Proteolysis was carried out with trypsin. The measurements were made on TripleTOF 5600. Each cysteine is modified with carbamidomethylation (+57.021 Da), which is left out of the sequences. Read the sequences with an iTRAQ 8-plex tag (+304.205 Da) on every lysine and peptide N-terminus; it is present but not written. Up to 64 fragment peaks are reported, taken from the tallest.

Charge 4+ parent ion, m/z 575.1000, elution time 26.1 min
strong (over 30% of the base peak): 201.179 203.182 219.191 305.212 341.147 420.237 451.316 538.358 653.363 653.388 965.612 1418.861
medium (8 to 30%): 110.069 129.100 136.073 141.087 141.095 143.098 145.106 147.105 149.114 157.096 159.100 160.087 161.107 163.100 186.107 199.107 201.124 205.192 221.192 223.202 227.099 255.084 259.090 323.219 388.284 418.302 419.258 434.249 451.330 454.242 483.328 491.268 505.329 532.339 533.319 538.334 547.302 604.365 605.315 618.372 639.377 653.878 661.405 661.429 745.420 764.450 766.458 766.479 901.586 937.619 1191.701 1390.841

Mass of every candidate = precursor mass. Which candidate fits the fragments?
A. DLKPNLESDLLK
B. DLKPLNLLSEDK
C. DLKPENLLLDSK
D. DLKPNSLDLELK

Answer: C
Matched ions (b and y): 6 for A, 5 for B, 11 for C and 5 for D.

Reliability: confident, 99%
Peaks accounted for: {"b1": 420.237, "y3": 653.388, "b3": 965.612, "internal-PEN": 341.147, "y1": 451.316, "y2": 538.358, "cleaved tag": 305.212, "b7": 1418.861, "b8²⁺": 766.479, "a7": 1390.841, "b5": 1191.701, "y4": 766.458, "b2": 533.319, "a3": 937.619, "a2": 505.329, "y8²⁺": 618.372}